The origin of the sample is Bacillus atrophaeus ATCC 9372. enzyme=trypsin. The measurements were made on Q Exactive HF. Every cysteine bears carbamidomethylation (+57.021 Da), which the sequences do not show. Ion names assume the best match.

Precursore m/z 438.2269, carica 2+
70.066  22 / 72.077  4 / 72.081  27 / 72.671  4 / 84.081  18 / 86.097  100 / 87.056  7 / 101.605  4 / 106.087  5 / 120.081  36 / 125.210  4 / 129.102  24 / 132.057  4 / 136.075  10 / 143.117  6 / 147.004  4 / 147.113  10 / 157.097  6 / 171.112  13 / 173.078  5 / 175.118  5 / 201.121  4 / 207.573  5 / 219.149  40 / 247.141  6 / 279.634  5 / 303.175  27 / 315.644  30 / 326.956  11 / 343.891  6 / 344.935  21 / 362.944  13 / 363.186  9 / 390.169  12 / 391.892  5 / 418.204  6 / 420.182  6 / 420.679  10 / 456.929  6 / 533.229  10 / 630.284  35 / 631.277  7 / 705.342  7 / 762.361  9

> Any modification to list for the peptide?
No modifications to list.

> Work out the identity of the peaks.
[(147.113, "y1"), (363.186, "y3"), (705.342, "y6"), (762.361, "y7"), (171.112, "b2"), (129.102, "y1-H2O"), (143.117, "a2"), (84.081, "imm(K-NH3)"), (86.097, "imm(L/I)"), (87.056, "imm(N)")]

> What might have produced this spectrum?
  LGNLDSEK (0.95)

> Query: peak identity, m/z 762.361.
m/z 762.361: y7, the last 7 residues (GNLDSEK), charge 1+.

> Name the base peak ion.
m/z: 86.097 | Ion: imm(L/I) | Description: the immonium ion of leucine or isoleucine

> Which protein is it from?
Fumarate hydratase class II (fumC, A0ABM5M0W0), residues 61 to 68.